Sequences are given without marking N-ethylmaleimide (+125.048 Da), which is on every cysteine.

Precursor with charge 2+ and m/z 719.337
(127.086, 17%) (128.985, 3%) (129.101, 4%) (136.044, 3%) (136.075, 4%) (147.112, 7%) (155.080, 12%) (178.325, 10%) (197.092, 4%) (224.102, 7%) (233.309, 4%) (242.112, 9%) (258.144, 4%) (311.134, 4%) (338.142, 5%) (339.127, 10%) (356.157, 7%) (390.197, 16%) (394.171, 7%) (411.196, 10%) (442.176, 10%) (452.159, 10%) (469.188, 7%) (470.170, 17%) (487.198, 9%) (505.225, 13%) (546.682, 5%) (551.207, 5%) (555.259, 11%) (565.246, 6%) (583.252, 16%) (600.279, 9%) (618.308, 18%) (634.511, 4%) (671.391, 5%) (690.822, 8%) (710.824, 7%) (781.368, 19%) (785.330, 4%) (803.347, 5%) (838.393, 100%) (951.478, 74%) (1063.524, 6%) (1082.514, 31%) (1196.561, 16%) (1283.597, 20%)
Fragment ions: {"a2": 127.09, "y1-H2O": 129.10, "immonium Y": 136.08, "y1": 147.11, "b2": 155.08, "b3-H2O": 224.10, "b3": 242.11, "y2-H2O": 258.14, "b4-H2O": 338.14, "b4-NH3": 339.13, "b4": 356.16, "y3": 390.20, "b5-H2O": 469.19, "b5-NH3": 470.17, "b5": 487.20, "y4": 505.23, "b6-NH3": 583.25, "b6": 600.28, "y5": 618.31, "y12^2+": 690.82, "precursor-NH3^2+": 710.82, "y6": 781.37, "b8-NH3": 803.35, "y7": 838.39, "y8": 951.48, "y9": 1082.51, "y10": 1196.56, "y11": 1283.60}
Proposed sequence: GPSNMLGYLDNEK - firm
PTMs: none
Molecular formula: C61H96N16O22S
Monoisotopic mass: 1436.6606 Da
Cleavages seen: 11 of 12
Precursor neutral mass: 1436.659 Da
Order not fixed by the main ion series: N11-E12

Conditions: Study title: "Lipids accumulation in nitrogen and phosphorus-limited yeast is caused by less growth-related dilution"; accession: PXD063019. The study's record names Yarrowia lipolytica and Rhodotorula toruloides. Conditions of this sample: strain: IFO0880; material: cells; method: label-free data-dependent acquisition, Orbitrap Fusion Lumos. Proteins were digested with trypsin. The fragments were produced by HCD.